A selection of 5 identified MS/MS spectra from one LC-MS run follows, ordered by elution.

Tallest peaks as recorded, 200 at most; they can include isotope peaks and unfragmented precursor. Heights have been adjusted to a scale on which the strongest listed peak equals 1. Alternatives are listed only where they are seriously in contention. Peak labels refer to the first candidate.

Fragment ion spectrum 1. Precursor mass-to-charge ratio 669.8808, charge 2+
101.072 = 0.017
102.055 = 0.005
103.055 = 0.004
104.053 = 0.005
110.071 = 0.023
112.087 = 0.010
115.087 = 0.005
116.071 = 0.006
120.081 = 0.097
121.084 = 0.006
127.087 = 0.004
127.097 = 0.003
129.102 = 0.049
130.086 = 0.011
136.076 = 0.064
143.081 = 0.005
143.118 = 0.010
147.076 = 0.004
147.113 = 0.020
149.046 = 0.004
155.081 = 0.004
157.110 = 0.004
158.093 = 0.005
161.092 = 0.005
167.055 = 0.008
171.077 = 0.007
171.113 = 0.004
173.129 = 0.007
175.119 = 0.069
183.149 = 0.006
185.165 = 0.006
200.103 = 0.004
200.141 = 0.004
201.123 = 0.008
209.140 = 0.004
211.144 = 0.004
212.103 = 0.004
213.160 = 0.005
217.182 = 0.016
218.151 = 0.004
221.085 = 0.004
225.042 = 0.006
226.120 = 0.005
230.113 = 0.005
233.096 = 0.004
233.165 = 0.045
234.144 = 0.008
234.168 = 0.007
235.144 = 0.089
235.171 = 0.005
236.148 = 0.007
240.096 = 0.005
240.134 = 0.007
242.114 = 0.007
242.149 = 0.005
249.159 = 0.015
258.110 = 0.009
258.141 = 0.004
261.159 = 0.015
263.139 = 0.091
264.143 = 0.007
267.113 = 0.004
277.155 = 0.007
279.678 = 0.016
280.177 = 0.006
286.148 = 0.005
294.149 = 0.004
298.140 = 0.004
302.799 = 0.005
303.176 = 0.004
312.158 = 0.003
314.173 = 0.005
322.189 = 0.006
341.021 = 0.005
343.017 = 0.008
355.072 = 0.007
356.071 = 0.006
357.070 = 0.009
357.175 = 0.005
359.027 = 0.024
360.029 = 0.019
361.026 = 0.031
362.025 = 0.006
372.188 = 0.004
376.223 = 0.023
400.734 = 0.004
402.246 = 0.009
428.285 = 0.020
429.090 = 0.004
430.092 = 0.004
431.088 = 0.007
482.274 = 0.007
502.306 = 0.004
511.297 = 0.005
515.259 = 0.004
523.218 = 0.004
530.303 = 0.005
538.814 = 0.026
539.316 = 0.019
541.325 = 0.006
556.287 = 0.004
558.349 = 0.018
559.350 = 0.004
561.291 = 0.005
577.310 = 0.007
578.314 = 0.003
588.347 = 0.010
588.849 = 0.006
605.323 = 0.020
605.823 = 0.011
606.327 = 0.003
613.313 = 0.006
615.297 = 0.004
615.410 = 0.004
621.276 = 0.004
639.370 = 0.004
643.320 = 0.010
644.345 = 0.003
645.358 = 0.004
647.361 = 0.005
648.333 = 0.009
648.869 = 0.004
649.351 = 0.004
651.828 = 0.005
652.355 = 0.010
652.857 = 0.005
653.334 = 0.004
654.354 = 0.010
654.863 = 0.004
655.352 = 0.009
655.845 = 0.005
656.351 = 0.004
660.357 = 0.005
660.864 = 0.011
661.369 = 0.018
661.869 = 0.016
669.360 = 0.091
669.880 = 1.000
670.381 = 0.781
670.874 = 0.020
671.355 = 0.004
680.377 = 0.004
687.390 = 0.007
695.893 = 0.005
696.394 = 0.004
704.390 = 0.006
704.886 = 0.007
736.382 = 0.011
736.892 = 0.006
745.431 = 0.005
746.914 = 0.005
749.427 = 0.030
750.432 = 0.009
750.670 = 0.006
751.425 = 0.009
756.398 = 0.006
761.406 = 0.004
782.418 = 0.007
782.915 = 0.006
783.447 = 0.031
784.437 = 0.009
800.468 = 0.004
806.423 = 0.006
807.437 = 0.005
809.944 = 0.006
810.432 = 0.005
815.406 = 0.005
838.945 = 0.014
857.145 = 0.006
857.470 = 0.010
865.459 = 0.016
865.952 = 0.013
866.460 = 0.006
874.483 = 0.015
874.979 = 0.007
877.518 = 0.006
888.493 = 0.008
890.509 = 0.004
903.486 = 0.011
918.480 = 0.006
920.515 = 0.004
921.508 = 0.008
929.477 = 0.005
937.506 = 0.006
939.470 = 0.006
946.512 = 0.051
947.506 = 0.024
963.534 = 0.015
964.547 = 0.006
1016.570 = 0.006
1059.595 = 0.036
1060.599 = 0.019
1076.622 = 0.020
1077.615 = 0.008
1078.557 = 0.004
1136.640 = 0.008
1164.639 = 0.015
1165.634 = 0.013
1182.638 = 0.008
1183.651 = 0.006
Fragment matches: 101.072 imm. Q, 102.055 imm. E, 112.087 imm. R-NH3, 136.076 imm. Y, 157.110 y1-H2O+, 158.093 y1-NH3+, 175.119 y1+, 185.165 VI-CO internal, 213.160 VI internal, 235.144 a2+, 236.148 a2+ 13C, 249.159 IY-CO internal, 263.139 b2+, 264.143 b2+ 13C, 277.155 IY internal, 286.148 y2-NH3+, 303.176 y2+, 376.223 b3+, 402.246 y3+, 482.274 y7++, 530.303 y8-NH3++, 538.814 y8++, 539.316 y8++ 13C, 541.325 y4-NH3+, 558.349 y4+, 559.350 y4+ 13C, 588.347 y9++, 588.849 y9++ 13C, 661.369 parent-NH3++, 661.869 parent-NH3++ 13C, 669.880 parent++, 670.381 parent++ 13C, 687.390 y5+, 783.447 y6-NH3+, 800.468 y6+, 937.506 b7+, 946.512 y7-NH3+, 963.534 y7+, 1059.595 y8-NH3+, 1060.599 y8-NH3+ 13C, 1076.622 y8+, 1136.640 a9+, 1164.639 b9+, 1165.634 b9+ 13C
Best hit: YVIYIERVQR [almost certain]
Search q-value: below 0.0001

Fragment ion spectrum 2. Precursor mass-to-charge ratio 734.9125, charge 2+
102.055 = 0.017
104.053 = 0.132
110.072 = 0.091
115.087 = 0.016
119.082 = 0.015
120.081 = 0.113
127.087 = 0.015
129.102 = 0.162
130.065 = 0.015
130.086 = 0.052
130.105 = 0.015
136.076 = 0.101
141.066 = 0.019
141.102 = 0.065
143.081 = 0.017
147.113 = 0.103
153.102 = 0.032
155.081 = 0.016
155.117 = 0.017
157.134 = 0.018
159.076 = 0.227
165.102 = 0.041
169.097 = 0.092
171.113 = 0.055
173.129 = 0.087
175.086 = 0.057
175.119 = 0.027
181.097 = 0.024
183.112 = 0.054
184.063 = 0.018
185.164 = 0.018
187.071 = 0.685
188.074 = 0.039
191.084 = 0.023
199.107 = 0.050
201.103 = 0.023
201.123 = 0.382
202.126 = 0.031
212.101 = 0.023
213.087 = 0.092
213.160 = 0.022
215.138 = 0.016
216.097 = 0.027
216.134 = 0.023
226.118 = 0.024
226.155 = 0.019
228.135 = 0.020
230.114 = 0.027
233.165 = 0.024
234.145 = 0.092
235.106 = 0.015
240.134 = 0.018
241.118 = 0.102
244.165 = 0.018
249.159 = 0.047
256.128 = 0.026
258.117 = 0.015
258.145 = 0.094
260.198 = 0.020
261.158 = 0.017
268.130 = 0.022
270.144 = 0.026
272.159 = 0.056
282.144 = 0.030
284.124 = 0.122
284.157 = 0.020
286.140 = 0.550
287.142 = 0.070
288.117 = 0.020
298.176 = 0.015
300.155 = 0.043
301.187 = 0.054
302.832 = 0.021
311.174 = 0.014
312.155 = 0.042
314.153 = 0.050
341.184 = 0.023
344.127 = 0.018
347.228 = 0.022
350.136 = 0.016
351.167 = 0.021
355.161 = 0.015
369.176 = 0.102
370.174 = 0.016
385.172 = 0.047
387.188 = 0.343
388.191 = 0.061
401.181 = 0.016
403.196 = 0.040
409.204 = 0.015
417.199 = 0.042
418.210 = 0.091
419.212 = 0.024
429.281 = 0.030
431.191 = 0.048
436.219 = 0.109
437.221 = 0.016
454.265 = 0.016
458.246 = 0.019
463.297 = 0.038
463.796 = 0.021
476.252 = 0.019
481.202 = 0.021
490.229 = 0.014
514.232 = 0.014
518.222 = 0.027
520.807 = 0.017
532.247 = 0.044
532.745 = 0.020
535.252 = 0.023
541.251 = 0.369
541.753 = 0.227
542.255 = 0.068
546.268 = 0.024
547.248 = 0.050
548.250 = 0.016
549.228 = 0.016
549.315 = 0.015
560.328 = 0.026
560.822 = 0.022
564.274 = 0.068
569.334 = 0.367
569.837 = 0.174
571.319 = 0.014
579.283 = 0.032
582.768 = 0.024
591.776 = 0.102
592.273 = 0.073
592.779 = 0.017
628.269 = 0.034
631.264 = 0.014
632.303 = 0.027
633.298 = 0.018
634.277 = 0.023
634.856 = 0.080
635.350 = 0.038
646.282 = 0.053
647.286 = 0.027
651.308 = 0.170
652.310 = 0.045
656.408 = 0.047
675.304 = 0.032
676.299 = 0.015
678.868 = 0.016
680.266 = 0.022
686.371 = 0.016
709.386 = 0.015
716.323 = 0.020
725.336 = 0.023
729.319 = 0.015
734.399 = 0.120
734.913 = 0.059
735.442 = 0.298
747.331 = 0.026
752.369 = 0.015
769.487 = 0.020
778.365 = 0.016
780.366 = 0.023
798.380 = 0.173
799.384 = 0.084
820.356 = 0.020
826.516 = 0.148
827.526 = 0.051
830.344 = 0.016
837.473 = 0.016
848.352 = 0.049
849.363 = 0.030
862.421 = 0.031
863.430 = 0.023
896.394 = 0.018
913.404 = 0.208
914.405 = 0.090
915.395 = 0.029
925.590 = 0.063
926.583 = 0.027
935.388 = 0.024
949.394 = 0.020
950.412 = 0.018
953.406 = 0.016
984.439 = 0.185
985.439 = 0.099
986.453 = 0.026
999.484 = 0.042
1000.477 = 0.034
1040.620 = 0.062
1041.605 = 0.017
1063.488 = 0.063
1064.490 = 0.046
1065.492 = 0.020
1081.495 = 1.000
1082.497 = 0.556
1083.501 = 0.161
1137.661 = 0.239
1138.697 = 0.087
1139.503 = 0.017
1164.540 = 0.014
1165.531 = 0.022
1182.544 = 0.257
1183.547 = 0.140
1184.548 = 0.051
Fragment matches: 104.053 imm. M, 129.102 y1-H2O+, 130.086 y1-NH3+, 130.105 y1-H2O+ 13C, 147.113 y1+, 173.129 a2+, 183.112 b2-H2O+, 201.123 b2+, 202.126 b2+ 13C, 226.155 y2-H2O+, 244.165 y2+, 284.157 y3-NH3+, 301.187 y3+, 312.155 PDV internal, 314.153 b3-H2O+, 344.127 MPD internal, 369.176 PDVG internal, 429.281 y4+, 463.297 y9++, 463.796 y9++ 13C, 520.807 y10++, 560.328 y11-H2O++, 560.822 y11-NH3++, 569.334 y11++, 569.837 y11++ 13C, 634.856 y12++, 656.408 y6+, 734.913 parent++, 769.487 y7+, 826.516 y8+, 827.526 y8+ 13C, 925.590 y9+, 1040.620 y10+, 1137.661 y11+
Best hit: ISMPDVGLNLKGPK [almost certain]
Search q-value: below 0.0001

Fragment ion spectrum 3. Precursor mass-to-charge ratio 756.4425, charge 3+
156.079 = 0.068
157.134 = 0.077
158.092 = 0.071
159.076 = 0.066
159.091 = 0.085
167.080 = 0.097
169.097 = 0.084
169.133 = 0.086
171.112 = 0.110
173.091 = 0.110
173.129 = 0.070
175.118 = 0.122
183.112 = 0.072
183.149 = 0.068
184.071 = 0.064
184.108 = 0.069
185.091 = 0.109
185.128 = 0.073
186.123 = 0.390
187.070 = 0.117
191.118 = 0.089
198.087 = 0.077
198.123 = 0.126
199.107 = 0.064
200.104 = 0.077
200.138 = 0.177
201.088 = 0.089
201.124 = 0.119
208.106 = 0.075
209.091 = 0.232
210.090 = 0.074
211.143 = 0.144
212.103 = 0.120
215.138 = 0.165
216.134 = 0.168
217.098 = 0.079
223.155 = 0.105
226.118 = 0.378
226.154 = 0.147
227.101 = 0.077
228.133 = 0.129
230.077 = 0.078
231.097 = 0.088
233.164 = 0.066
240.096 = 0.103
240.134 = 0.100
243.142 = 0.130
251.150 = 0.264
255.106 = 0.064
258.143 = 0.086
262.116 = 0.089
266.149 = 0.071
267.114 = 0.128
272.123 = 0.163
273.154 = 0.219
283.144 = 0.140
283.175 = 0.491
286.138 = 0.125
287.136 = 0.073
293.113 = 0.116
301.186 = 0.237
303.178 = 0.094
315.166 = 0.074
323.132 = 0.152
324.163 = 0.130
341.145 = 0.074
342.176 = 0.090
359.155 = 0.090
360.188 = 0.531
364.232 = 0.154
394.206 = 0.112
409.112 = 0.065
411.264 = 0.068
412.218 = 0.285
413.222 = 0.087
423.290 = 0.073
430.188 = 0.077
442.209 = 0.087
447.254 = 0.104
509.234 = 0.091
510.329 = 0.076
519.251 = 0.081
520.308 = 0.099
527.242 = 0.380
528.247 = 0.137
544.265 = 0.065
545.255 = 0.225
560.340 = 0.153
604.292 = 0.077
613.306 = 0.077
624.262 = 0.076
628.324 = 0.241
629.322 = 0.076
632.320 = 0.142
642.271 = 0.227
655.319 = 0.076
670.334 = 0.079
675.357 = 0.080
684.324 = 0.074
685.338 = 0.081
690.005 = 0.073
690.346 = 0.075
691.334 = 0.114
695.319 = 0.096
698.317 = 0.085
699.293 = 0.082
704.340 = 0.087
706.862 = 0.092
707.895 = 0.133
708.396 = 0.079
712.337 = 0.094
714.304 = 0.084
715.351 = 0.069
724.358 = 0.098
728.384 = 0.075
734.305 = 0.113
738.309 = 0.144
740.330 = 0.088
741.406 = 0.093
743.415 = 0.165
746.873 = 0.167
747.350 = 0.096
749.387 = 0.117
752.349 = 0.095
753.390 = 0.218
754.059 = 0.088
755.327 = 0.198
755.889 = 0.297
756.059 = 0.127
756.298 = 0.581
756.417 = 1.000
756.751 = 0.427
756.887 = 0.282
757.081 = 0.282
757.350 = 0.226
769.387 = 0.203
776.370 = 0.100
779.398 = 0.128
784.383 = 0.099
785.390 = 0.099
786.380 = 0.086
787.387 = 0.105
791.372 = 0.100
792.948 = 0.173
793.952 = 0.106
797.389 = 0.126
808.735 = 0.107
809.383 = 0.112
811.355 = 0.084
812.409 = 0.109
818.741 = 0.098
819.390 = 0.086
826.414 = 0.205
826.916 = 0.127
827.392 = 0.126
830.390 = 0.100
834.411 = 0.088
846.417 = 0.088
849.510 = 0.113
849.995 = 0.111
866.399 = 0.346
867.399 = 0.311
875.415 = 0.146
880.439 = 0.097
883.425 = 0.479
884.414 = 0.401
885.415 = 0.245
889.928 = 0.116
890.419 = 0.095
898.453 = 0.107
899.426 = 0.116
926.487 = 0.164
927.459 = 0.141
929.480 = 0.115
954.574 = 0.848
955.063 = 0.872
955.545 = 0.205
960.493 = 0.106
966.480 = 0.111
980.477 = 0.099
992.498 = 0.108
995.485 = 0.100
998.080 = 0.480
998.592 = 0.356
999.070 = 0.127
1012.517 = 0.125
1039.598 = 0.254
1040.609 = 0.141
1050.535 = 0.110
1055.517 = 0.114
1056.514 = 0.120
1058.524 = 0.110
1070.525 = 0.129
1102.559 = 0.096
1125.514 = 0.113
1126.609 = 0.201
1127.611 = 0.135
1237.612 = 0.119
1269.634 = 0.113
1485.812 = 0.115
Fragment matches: 273.154 b3+, 342.176 b4-H2O+, 360.188 b4+, 447.254 y4+, 560.340 y5+, 675.357 y6+, 707.895 y14++, 708.396 y14++ 13C, 743.415 y15++, 792.948 y16++, 849.510 y17++, 954.574 b10+, 998.080 y20++, 1126.609 y11-NH3+, 1127.611 y11-NH3+ 13C, 1485.812 y15+
Best hit: SGKSPILVATAVAARGLDISNVK [highly likely]
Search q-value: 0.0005

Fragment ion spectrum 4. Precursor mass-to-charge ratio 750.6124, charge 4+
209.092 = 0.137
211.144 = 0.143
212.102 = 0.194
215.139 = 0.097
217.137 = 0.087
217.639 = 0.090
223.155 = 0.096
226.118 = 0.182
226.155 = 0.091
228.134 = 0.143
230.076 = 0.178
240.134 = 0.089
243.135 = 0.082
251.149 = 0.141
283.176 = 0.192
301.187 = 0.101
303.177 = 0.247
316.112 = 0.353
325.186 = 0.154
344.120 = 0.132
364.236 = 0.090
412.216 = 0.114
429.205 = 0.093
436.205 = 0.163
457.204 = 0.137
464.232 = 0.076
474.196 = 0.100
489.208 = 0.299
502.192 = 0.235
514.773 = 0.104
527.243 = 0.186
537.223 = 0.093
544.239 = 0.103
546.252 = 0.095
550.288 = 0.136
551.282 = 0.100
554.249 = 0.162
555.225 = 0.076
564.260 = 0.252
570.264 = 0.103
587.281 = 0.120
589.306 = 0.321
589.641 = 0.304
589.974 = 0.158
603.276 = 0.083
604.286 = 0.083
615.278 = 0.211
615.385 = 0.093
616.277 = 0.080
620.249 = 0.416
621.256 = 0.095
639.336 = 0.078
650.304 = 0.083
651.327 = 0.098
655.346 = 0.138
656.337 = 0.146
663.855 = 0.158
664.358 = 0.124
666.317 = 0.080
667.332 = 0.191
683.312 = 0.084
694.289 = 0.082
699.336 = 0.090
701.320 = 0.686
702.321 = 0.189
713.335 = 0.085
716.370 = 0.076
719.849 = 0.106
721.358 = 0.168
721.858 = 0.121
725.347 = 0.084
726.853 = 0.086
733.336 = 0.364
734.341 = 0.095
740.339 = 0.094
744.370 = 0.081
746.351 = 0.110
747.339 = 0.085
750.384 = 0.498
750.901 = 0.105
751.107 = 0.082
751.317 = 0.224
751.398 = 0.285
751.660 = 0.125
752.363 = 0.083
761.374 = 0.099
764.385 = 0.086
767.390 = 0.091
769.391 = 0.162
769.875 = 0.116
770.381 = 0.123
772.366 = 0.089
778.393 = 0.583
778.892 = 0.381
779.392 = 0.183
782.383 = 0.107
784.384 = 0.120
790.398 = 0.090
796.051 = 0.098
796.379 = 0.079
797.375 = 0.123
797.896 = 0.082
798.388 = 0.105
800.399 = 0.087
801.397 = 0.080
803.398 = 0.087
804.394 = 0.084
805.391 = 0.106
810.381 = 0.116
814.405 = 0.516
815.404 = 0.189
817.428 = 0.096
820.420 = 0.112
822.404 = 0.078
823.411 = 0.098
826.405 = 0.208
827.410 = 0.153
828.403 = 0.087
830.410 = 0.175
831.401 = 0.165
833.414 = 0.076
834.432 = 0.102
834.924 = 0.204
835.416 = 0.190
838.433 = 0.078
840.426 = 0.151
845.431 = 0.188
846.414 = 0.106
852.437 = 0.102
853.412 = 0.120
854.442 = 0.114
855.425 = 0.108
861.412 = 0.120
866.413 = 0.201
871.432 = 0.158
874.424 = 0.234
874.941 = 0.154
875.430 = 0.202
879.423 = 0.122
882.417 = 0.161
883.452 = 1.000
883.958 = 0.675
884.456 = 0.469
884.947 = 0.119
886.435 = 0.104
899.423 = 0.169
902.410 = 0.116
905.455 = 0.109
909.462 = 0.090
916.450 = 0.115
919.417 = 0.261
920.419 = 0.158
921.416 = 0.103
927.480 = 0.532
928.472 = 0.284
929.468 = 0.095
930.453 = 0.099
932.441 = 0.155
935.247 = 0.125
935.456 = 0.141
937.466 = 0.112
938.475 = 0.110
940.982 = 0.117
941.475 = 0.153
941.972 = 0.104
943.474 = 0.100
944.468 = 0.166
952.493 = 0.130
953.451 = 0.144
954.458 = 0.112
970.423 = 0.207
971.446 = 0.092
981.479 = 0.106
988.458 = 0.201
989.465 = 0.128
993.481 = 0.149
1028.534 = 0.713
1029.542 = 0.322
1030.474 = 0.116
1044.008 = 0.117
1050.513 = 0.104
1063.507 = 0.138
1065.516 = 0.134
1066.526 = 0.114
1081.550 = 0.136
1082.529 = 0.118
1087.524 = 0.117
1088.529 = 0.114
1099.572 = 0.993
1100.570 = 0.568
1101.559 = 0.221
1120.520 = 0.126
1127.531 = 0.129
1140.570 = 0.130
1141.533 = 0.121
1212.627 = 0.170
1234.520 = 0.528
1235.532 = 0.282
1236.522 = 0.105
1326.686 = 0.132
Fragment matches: 211.144 PL internal, 215.139 TL internal, 223.155 LH-CO internal, 228.134 LN internal, 230.076 ND internal, 251.149 LH internal, 316.112 b3+, 325.186 PLN internal, 344.120 NDN internal, 364.236 LLH internal, 436.205 y4+, 457.204 LNDN internal, 474.196 a4+, 489.208 KNMD internal, 502.192 b4+, 514.773 y9++, 544.239 DEWL internal, 546.252 y5-H2O+, 550.288 y10++, 564.260 y5+, 587.281 a5+, 589.306 y16+++, 589.641 y16+++ 13C, 589.974 y16+++ 13C2, 615.278 b5+, 616.277 b5+ 13C, 655.346 y12-NH3++, 663.855 y12++, 664.358 y12++ 13C, 683.312 y6-H2O+, 701.320 y6+, 702.321 y6+ 13C, 721.358 y13++, 721.858 y13++ 13C, 746.351 parent-NH3++++, 769.391 y14-H2O++, 769.875 y14-NH3++, 770.381 y14-NH3++ 13C, 778.393 y14++, 778.892 y14++ 13C, 779.392 y14++ 13C2, 797.375 y7-NH3+, 814.405 y7+, 815.404 y7+ 13C, 826.405 y15-NH3++, 833.414 y22+++, 834.924 y15++, 846.414 a7+, 855.425 b22+++, 874.424 b7+, 874.941 y16-NH3++, 875.430 b7+ 13C, 883.452 y16++, 883.958 y16++ 13C, 884.456 y16++ 13C2, 909.462 y8-H2O+, 927.480 y8+, 932.441 y17-NH3++, 940.982 y17++, 971.446 b8-NH3+, 988.458 b8+, 989.465 b8+ 13C, 1028.534 y9+, 1029.542 y9+ 13C, 1063.507 y19++, 1081.550 y10-H2O+, 1082.529 y10-NH3+, 1099.572 y10+, 1100.570 y10+ 13C, 1141.533 b20-NH3++, 1234.520 b10+, 1235.532 b10+ 13C, 1326.686 y12+
Best hit: ADEWLMKNMDPLNDNIATLLHQSSDK [almost certain]
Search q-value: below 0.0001

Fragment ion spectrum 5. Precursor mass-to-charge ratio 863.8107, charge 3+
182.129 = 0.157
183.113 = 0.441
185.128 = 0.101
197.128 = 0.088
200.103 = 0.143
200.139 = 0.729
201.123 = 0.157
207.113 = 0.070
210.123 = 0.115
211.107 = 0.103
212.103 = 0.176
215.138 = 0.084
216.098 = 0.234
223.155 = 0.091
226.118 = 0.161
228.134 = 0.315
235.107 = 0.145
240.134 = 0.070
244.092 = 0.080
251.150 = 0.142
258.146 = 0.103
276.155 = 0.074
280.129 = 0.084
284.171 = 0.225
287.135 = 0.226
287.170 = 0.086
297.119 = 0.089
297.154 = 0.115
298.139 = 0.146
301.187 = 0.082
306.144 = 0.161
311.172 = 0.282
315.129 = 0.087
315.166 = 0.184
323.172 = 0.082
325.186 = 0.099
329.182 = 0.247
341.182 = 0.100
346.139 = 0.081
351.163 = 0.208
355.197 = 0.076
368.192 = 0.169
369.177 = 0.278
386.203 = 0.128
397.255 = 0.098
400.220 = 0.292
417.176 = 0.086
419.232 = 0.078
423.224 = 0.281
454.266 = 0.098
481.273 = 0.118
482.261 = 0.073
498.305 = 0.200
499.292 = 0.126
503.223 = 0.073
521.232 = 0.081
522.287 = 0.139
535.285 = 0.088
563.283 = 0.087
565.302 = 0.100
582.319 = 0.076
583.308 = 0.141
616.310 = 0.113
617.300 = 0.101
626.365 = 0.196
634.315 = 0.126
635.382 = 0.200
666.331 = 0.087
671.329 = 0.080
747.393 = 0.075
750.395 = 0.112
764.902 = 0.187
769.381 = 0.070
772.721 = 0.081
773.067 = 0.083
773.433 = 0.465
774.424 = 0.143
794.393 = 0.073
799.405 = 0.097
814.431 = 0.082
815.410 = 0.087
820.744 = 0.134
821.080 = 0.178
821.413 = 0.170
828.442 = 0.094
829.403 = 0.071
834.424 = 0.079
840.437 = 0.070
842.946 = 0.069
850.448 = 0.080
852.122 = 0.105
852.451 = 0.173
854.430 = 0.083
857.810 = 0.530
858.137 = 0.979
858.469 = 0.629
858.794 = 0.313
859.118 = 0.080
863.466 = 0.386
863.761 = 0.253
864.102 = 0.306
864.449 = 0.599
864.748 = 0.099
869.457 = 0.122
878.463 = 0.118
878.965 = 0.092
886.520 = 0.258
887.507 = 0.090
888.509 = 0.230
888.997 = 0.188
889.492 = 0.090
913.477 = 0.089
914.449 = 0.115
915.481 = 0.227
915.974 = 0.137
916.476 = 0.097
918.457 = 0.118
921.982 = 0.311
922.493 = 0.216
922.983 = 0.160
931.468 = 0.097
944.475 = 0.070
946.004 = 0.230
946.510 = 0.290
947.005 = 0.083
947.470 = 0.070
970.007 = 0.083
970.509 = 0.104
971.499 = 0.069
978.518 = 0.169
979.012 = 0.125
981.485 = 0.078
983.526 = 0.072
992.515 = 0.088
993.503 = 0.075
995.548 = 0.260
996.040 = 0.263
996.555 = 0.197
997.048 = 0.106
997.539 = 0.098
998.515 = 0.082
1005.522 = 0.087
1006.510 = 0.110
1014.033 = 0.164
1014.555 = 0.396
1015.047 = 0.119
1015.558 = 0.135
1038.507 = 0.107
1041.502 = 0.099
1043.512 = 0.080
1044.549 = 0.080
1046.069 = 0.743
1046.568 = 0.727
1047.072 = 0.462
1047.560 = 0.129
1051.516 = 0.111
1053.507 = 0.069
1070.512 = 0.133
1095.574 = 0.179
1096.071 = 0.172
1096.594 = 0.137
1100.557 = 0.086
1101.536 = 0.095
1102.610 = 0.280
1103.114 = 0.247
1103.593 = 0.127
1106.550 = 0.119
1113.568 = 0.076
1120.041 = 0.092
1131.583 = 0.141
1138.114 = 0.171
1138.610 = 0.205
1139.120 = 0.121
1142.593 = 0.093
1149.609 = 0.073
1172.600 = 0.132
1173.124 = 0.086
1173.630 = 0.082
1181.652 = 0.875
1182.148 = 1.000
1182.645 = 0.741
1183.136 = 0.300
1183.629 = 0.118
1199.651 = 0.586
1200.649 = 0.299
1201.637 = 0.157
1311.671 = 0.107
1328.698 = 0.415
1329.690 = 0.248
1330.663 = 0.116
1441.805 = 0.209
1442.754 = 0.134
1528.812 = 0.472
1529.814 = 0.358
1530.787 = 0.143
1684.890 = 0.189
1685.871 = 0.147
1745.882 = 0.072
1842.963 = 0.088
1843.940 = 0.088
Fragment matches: 200.139 a2+, 210.123 b2-H2O+, 211.107 b2-NH3+, 228.134 b2+, 258.146 y2-H2O+, 276.155 y2+, 287.170 a3+, 297.154 b3-H2O+, 298.139 b3-NH3+, 315.166 b3+, 368.192 b4-H2O+, 369.177 b4-NH3+, 386.203 b4+, 423.224 y3+, 481.273 b5-H2O+, 482.261 b5-NH3+, 499.292 b5+, 522.287 y4+, 582.319 b6-H2O+, 583.308 b6-NH3+, 635.382 y5+, 750.395 y6+, 814.431 b8+, 857.810 parent-H2O+++, 858.137 parent-NH3+++, 858.469 parent-NH3+++ 13C, 888.509 y15++, 915.481 b9+, 946.004 y16++, 946.510 y16++ 13C, 947.005 y16++ 13C2, 995.548 y17++, 1046.069 y18++, 1046.568 y18++ 13C, 1047.072 y18++ 13C2, 1102.610 y19++, 1103.114 y19++ 13C, 1138.114 y20++, 1138.610 y20++ 13C, 1139.120 y20++ 13C2, 1173.124 y21-NH3++, 1173.630 y21-NH3++ 13C, 1181.652 y21++, 1182.148 y21++ 13C, 1182.645 y21++ 13C2, 1183.136 y21++ 13C3, 1311.671 b12-H2O+, 1442.754 b13+
Best hit: QVSALTVDTEERLKGVIDLVFEK [almost certain]
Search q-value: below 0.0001

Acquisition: Organism of origin: Mus musculus. Sample details: strain: NRAS-mutated mouse melanoma cells; material: cultured melanoma cells; medium: HAM F-12 with 10% fetal bovine serum; extract: anti-ARAF immunoprecipitation, on-bead tryptic digest. Proteins were subjected to digestion with trypsin. Note that the data were acquired on Q Exactive HF-X with HCD fragmentation.